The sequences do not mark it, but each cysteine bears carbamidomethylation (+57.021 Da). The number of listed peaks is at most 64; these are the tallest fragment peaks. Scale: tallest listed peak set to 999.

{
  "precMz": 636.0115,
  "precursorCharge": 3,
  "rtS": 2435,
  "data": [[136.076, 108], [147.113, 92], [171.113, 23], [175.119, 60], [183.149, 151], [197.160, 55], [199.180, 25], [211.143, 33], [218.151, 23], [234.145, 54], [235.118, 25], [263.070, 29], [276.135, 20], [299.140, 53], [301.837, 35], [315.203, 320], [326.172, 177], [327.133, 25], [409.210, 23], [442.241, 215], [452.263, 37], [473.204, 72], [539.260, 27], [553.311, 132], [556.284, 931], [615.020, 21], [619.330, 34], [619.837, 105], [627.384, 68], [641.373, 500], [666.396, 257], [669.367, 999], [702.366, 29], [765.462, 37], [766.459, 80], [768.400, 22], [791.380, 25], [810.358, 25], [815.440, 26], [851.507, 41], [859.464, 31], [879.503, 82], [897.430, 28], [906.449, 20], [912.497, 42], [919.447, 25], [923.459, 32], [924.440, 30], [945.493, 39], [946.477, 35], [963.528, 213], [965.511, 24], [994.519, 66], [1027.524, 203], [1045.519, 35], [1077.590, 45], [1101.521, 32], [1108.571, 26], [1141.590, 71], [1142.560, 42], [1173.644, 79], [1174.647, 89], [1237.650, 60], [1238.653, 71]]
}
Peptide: RVADNIPIDM(+15.99)VITHPAK (firm)
Mods: oxidation on M10
Elemental formula: C83H140N24O25S
Theoretical neutral mass: 1905.0142 Da
Precursor mass error: -0.8 ppm
Intensity explained: 76%
Backbone bonds with an ion: 12 of 16
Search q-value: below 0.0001
Species: Sordaria macrospora
Peak annotations:
y1	147.113
internal-VA	171.113
internal-IP-CO	183.149
internal-IP	211.143
y2	218.151
internal-HP	235.118
internal-DM(+15.99)	263.070
y3	315.203
internal-PID	326.172
b4	442.241
y4	452.263
internal-PIDM(+15.99)	473.204
b5-NH3	539.260
y5	553.311
b5	556.284
y11^2+	619.330
a6	641.373
y6	666.396
b6	669.367
y7	765.462
a8	851.507
b8	879.503
y8	912.497
y9-CH4SO	963.528
b9	994.519
y9	1027.524
y11	1237.650
y11 13C	1238.653

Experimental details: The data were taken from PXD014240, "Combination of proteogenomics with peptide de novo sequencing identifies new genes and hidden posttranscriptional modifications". The sample under study is from Sordaria macrospora. Experimental condition: strain: R19027 (wild type); genotype: wild type; genome: PRJNA391581; material: mycelium; time: 7 days; medium: BMM liquid medium; method: trypsin digestion, pH 8. The peptides come from proteins digested with trypsin.